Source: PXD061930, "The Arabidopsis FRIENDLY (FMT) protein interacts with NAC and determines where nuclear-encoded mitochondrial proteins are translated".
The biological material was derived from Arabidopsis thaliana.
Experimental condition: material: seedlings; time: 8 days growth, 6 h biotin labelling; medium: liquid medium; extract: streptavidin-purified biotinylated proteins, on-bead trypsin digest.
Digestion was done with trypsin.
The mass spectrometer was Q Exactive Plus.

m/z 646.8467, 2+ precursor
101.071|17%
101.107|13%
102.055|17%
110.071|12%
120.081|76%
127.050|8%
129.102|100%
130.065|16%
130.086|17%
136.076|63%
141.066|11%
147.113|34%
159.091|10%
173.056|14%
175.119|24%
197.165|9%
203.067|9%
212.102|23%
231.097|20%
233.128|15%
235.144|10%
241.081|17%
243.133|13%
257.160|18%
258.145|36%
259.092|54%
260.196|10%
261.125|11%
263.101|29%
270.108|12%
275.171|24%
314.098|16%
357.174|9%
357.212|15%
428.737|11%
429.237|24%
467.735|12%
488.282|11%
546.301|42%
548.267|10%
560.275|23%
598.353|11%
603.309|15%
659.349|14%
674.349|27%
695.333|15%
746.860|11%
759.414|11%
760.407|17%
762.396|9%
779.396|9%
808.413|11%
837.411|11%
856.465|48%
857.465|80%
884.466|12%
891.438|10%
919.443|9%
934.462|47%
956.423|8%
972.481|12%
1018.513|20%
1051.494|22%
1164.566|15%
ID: KLDQLFGTDQK (0.99)
Monoisotopic mass: 1291.6772 Da
Precursor error: +1.3 ppm
Backbone bonds with an ion: 8 of 10
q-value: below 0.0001
Order not fixed by the main ion series: G7-D9
Matched peaks: 129.10 y1-H2O; 120.08 F immonium; 258.15 y2-NH3; 147.11 y1; 275.17 y2; 1051.49 y9; 1018.51 b9; 257.16 y2-H2O; 130.09 y1-NH3; 101.07 Q immonium; 695.33 y6; 1164.57 y10; 357.21 b3; 101.11 a1; 598.35 b5; 808.41 y7; 548.27 y5; 919.44 y8-NH3; 357.17 int LDQ